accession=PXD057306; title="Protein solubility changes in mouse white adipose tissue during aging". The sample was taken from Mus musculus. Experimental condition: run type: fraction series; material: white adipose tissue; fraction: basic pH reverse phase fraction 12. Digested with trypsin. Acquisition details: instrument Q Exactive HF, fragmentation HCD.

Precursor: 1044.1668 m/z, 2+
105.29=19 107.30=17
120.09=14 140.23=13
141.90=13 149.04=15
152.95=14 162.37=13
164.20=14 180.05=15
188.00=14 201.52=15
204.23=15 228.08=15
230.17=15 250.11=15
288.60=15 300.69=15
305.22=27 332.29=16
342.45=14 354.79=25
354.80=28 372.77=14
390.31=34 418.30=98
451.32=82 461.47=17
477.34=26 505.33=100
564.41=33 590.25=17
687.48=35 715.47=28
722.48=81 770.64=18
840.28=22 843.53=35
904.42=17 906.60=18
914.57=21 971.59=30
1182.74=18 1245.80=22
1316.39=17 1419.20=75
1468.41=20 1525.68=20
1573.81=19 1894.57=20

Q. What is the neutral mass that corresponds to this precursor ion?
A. Multiplying (m/z − 1.00728) by 2 gives a neutral mass of 2086.319 Da.

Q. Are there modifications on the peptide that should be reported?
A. Yes, it is modified: a TMTpro tag on the N-terminus and a TMTpro tag on K15.

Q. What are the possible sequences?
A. [TMTpro]-LSPIQAGPLALGTLK[TMTpro]
Chance of being right: 0.99

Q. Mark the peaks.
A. 451.32 = y1 | 564.41 = y2 | 722.48 = y4 | 906.60 = y6 | 418.30 = b1 | 505.33 = b2 | 715.47 = b4 | 843.53 = b5 | 914.57 = b6 | 971.59 = b7 | 390.31 = a1 | 477.34 = a2 | 687.48 = a4 | 305.22 = intact tag